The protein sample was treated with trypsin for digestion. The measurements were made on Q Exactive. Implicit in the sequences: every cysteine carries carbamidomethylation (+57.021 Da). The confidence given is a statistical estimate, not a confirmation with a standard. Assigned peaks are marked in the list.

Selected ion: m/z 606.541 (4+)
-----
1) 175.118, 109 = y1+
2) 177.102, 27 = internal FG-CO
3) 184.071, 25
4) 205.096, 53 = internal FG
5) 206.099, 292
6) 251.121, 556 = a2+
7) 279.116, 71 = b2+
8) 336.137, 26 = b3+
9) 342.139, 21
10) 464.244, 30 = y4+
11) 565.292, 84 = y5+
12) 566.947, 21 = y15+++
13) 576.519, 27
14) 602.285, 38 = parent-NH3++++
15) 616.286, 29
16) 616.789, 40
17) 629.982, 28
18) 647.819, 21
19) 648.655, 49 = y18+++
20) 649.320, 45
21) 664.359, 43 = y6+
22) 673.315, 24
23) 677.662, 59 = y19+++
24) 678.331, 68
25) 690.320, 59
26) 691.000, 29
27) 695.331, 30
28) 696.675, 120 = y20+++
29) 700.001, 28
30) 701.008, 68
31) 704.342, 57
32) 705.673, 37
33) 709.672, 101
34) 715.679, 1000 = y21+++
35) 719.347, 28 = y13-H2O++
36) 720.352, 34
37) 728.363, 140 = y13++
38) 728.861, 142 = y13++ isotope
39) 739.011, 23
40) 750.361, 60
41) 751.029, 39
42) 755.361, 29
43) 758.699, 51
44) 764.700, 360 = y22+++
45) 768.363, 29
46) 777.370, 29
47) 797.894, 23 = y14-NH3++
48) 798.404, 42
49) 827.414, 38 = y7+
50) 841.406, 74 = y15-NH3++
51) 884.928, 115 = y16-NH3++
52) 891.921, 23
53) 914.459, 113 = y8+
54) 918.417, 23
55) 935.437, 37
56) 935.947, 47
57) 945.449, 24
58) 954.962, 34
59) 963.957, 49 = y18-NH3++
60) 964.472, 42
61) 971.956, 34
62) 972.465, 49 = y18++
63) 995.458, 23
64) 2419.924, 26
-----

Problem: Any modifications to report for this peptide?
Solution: No, none.

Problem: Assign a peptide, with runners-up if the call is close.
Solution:
#1 MFGGSGTSSRPSSNRSYVTTSTR (very high)

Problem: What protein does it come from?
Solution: Vimentin (Vim, P20152), residues 14 to 36.